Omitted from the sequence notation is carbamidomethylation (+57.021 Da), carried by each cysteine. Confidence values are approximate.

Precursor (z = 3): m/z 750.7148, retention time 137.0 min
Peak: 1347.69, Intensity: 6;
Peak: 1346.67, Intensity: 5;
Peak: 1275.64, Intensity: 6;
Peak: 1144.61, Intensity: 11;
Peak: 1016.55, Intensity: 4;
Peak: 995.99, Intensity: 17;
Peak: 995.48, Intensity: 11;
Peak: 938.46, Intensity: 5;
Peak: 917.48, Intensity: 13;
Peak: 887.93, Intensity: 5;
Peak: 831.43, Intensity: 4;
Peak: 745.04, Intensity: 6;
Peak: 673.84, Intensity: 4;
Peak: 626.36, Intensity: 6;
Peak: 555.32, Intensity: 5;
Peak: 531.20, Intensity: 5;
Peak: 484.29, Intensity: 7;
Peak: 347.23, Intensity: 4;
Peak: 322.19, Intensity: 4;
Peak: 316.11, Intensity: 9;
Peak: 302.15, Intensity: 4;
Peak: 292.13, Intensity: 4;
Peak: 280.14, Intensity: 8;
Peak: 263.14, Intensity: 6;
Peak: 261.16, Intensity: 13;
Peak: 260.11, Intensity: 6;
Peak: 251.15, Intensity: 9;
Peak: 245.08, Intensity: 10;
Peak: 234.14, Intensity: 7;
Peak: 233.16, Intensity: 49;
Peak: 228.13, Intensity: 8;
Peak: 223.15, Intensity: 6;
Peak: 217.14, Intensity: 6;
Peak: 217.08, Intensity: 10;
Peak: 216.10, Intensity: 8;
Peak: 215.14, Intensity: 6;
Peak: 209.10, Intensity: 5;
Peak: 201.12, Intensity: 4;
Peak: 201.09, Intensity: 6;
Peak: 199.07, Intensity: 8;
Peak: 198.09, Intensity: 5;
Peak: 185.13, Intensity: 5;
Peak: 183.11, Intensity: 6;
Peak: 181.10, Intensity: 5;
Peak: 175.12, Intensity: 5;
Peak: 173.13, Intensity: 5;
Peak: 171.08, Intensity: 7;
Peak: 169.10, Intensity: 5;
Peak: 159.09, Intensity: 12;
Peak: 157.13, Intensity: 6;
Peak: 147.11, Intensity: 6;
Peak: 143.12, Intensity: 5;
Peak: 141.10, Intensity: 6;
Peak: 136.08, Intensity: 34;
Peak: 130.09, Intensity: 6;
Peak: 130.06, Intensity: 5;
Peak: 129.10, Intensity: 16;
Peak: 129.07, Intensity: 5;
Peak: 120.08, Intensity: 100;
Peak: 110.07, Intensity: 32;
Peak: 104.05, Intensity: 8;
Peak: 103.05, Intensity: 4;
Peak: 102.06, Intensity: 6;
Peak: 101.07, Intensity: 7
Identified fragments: 147.11 = y1; 234.14 = y2; 347.23 = y3; 484.29 = y4; 555.32 = y5; 626.36 = y6; 917.48 = y8; 1016.55 = y9; 1144.61 = y11; 1275.64 = y12; 1346.67 = y13; 673.84 = y13 2+; 887.93 = y17 2+; 938.46 = y18 2+; 995.48 = y19 2+; 261.16 = b2; 129.10 = y1-H2O; 130.09 = y1-NH3; 233.16 = a2; 745.04 = precursor-NH3 3+; 129.07 = GA internal; 157.13 = AI-CO internal; 173.13 = LS-CO internal; 183.11 = LS-H2O internal; 185.13 = AI internal; 198.09 = NT-H2O internal; 199.07 = TD-H2O internal; 201.09 = EA internal; 201.12 = LS internal; 209.10 = AH internal; 216.10 = NT internal; 217.08 = TD internal; 223.15 = HL-CO internal; 228.13 = LN internal; 245.08 = DE internal; 251.15 = HL internal; 260.11 = AMG internal; 263.14 = VY internal; 280.14 = AAH internal; 292.13 = YQ internal; 316.11 = DEA internal; 322.19 = AHL internal; 101.07 = Imm-Q; 102.06 = Imm-E; 104.05 = Imm-M; 110.07 = Imm-H; 120.08 = Imm-F; 136.08 = Imm-Y; 995.99 = y19 2+ isotope
Best hit: FLNTDEAIAMGAVYQAAHLSK (99%)
Elemental formula: C100H156N26O31S
Precursor mass error: +3.3 ppm
Explained intensity: 86%
Bonds covered: 14 of 20
Protein match: Hypoxia up-regulated protein 1 (Bm5992, A0A0H5SB56)
Taxon: Brugia malayi

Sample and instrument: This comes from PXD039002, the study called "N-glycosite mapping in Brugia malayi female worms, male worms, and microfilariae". The specimen is from Brugia malayi. For digestion, trypsin was used. Instrument = Q Exactive; fragmentation = HCD.